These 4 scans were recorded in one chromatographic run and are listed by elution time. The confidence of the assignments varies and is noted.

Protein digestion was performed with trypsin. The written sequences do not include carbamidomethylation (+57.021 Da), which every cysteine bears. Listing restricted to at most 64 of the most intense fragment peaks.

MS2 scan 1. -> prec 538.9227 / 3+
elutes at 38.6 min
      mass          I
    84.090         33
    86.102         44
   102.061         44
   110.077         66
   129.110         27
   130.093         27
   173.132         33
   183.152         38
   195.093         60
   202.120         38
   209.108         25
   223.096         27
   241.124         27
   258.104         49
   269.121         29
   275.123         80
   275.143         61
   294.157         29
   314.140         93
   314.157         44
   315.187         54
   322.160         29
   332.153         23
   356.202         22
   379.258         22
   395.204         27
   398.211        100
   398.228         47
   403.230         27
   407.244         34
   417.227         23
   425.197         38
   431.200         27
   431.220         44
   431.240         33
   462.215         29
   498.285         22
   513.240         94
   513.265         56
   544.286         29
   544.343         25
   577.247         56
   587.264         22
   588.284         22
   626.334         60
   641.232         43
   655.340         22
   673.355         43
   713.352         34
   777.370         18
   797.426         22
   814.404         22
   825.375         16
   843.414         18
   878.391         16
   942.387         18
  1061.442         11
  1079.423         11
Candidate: HHGVIETSLDM(ox)GM(ox)R
ID confidence: fairly confident, 90%
Other contenders: none close
Cleavages seen: 6 of 13; Precursor neutral mass: 1613.746 Da
Ions assigned: 275.123 b2, 314.140 b3-H2O, 322.160 y2, 332.153 b3, 431.220 b4, 462.215 y4-CH4SO, 641.232 y5, 655.340 b6-H2O, 843.414 b8-H2O, 942.387 y8

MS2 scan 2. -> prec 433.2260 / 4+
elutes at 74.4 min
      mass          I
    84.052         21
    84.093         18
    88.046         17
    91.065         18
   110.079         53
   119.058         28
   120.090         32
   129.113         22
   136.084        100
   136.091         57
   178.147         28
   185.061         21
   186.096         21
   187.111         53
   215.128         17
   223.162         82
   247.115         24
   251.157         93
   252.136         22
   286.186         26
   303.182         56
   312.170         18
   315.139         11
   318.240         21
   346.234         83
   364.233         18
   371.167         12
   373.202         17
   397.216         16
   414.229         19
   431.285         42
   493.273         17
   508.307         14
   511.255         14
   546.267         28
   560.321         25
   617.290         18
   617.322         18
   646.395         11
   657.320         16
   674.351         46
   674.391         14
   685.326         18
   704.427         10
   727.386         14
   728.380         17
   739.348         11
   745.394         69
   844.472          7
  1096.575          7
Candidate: HLLEYDDVANEQRK
ID confidence: leaning, 80%
Other contenders: HLLEYDNVANEQRK as its M+1 isotope (doubtful, 5%)
Precursor neutral mass: 1728.875 Da
Ions assigned, assuming the first: 129.113 Imm-R, 286.186 y2-NH3, 364.233 b3, 373.202 y6²⁺, 414.229 y7-NH3²⁺, 493.273 b4, 560.321 y4, 657.320 y5-NH3, 674.351 y5, 727.386 y6-H2O, 728.380 y6-NH3, 745.394 y6, 844.472 y7

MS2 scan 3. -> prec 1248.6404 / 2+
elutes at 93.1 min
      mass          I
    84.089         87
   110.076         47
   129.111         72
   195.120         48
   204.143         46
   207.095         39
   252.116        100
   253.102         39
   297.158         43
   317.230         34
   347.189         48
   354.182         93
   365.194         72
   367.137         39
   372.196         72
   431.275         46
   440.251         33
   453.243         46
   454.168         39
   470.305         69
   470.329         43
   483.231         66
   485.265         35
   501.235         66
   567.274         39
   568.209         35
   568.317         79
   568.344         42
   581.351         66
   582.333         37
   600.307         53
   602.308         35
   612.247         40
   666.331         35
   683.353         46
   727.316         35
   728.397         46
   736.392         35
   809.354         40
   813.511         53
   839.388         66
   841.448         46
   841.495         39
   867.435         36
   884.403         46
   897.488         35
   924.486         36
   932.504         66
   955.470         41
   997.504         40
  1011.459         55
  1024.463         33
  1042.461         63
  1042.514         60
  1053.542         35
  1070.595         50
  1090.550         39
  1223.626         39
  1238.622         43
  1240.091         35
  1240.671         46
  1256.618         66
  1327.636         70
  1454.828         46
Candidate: KVGGKEEITQVATISANSDHNIGK
ID confidence: fairly confident, 90%
Other contenders: none close
Cleavages seen: 10 of 23; Precursor neutral mass: 2495.266 Da
Ions assigned: 365.194 HNI internal, 367.137 DHN internal, 454.168 NSDH internal, 470.305 b5, 568.317 y5, 581.351 b6-H2O, 582.333 b6-NH3, 666.331 y6-NH3, 683.353 y6, 728.397 b7, 955.470 y9, 1024.463 y10-H2O, 1053.542 b10-NH3, 1070.595 b10, 1090.550 b21²⁺, 1238.622 y12-H2O, 1240.671 b12, 1256.618 y12, 1327.636 y13, 1454.828 b14

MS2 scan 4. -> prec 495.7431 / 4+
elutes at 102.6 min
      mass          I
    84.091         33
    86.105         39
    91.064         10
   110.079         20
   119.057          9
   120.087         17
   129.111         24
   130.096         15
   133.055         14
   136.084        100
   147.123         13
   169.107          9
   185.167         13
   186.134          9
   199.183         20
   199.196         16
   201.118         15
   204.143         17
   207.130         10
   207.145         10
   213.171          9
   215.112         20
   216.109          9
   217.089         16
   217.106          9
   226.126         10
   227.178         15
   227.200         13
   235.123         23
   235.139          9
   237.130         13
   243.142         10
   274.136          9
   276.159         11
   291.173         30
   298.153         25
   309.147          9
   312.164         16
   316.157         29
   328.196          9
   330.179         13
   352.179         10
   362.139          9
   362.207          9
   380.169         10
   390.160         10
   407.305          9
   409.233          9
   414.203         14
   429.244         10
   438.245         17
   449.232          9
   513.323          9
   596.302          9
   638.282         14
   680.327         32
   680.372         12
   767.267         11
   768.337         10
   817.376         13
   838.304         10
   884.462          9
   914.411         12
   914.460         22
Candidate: IIVDTYGGSCPHGGGAFSGK
ID confidence: fairly confident, 90%
Other contenders: none close
Cleavages seen: 7 of 19; Precursor neutral mass: 1978.943 Da
Ions assigned: 199.183 a2, 227.178 b2, 274.136 y3-NH3, 291.173 y3, 312.164 y7²⁺, 438.245 y4, 638.282 y14²⁺, 680.327 y8, 914.460 y10